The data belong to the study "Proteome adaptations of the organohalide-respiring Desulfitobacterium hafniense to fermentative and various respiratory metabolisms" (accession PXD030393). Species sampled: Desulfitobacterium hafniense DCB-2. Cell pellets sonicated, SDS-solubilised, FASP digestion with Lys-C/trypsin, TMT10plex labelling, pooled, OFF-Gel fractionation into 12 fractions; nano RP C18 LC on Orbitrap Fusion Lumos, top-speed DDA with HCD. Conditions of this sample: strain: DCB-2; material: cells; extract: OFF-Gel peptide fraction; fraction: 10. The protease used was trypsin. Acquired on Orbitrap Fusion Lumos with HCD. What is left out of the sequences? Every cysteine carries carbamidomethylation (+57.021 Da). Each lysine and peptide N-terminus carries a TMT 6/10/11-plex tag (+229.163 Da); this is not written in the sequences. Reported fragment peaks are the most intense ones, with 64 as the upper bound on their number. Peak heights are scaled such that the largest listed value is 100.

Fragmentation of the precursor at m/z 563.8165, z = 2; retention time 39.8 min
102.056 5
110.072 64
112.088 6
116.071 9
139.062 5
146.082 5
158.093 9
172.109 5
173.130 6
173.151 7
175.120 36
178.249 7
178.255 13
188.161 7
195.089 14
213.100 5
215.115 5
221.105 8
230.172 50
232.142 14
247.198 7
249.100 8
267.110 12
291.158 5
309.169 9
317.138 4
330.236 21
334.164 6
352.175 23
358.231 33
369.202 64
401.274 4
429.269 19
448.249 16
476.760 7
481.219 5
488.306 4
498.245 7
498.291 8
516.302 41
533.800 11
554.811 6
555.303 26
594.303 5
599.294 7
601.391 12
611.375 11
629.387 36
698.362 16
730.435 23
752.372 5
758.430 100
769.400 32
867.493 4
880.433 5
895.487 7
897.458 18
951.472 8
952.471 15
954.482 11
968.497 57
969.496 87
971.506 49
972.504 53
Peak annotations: 102.056 (imm(E)), 110.072 (imm(H)), 112.088 (imm(R-NH3)), 158.093 (y1-NH3), 175.120 (y1), 195.089 (int HG), 215.115 (y2-NH3), 230.172 (intact tag), 232.142 (y2), 249.100 (int EH-H2O), 267.110 (int EH), 330.236 (a1), 352.175 (y3-NH3), 358.231 (b1), 369.202 (y3), 401.274 (a2), 429.269 (b2), 448.249 (b6++), 476.760 (b7++), 481.219 (y4-NH3), 488.306 (a3), 498.245 (y4), 498.291 (b3-H2O), 516.302 (b3), 554.811 (parent-H2O++), 555.303 (parent-NH3++), 594.303 (y5-NH3), 601.391 (a4), 611.375 (b4-H2O), 629.387 (b4), 698.362 (y6), 730.435 (a5), 752.372 (y7-NH3), 758.430 (b5), 769.400 (y7), 867.493 (a6), 895.487 (b6)
ID: QASLEHGR, 99%
Molecular formula: C44[13C]4H80N15[15N]O15
Theoretical neutral mass: 1125.6094 Da
Share of listed intensity explained: 64%
Cleavages seen: 7 of 7
Precursor neutral mass: 1125.618 Da
Cleavage: one end was not made by the enzyme